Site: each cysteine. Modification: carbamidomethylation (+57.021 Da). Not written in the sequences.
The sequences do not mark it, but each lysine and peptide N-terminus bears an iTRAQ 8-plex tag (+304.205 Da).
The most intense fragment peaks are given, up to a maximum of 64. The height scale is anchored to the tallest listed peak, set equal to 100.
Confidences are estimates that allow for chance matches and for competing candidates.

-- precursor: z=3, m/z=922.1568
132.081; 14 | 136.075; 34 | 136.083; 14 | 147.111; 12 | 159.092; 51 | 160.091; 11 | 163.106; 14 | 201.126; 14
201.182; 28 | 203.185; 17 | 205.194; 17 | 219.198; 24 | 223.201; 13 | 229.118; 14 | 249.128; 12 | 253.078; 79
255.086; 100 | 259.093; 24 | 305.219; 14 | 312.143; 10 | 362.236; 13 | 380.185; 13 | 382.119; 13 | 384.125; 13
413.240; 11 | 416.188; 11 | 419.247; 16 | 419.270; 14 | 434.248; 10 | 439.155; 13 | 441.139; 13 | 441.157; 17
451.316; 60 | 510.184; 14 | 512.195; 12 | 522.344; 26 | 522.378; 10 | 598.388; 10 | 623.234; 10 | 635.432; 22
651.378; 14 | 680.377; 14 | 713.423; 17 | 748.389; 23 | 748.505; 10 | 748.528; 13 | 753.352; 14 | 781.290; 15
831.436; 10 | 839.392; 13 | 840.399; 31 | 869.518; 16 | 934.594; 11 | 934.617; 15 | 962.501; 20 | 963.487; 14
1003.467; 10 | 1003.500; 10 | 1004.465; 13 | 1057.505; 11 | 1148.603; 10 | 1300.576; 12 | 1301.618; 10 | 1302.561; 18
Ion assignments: 451.32 y1 +K | 598.39 y2 +F | 713.42 y3 +D | 869.52 y5 +GV | 840.40 b5 | 1003.47 b6 +Y | 1300.58 b9-H2O | 136.08 imm(Y)
Assignment: FADDSYLDSYISTIGVDFK - 45%; or FADDSYIDSYISTIGVDFK - 45%

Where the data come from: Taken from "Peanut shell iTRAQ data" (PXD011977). In terms of species, the sample is from Arachis hypogaea. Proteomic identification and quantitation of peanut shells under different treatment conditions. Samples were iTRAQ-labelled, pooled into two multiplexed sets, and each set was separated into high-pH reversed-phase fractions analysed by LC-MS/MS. Sample details: run type: fraction series; material: shell; extract: high-pH reversed-phase peptide fraction; itraq channels: mixed treatment conditions. Cleaved with trypsin. Acquisition instrument: TripleTOF 5600.